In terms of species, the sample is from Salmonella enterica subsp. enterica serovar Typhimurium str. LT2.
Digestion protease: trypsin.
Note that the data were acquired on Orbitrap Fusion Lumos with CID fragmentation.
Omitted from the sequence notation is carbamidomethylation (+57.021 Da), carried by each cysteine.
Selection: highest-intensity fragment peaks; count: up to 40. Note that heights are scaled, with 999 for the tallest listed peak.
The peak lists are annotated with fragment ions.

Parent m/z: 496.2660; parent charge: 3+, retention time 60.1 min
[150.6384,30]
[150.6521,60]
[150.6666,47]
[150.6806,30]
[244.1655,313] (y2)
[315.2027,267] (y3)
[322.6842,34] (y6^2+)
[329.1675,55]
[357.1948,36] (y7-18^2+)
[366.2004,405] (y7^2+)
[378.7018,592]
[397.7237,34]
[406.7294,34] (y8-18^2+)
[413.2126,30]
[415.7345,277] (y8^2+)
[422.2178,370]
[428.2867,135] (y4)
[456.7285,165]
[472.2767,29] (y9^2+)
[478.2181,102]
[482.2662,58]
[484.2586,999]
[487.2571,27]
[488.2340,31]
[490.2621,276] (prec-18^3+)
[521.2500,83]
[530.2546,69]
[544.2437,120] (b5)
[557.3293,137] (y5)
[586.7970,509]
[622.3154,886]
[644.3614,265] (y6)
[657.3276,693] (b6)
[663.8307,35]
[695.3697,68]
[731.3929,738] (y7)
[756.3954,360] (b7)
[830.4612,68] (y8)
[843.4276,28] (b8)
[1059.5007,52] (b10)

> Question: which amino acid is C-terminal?
K, lysine.

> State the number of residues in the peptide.
14 residues.

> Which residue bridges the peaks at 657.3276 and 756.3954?
With a residue mass of 99.0684, valine (V) matches the gap of 99.0678.

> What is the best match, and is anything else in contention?
M[+15.9949]PDALLVSSELAPK
Estimated probability: 0.85
Other contenders: PM[+15.9949]DALLVSSELAPK (0.10)
These differ by one swap of neighbours.